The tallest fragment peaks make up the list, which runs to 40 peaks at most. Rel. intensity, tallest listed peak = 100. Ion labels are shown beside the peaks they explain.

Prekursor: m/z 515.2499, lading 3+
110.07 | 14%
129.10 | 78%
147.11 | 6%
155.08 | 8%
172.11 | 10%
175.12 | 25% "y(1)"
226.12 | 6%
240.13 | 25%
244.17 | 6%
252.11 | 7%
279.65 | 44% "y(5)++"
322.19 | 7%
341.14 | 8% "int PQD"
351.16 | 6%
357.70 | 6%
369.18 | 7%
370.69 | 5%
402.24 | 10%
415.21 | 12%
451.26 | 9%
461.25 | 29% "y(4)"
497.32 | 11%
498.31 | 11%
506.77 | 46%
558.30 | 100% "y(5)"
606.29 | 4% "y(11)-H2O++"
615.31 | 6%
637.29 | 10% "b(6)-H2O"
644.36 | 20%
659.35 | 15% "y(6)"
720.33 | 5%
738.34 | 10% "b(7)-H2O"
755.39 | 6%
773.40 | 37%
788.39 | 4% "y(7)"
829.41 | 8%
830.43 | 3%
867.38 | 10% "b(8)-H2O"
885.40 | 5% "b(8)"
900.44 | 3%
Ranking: {"EGKPQDTETPGQTR": 0.90}
PTMs: none; Chemical formula: C62H102N20O26; Theoretical neutral mass: 1542.7274 Da; Cleavages seen: 5 of 13; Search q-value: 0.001; Source protein: Developmental pluripotency-associated protein 4 (Dppa4, Q8CCG4); Neutral mass: 1542.728 Da

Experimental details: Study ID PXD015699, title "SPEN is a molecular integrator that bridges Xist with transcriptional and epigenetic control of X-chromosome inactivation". Species: Mus musculus. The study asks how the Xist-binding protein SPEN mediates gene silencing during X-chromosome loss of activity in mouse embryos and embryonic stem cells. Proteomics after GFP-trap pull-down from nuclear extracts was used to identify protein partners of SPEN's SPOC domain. Proteins were subjected to digestion with trypsin. The instrument was Q Exactive HF-X, and the fragmentation method was HCD.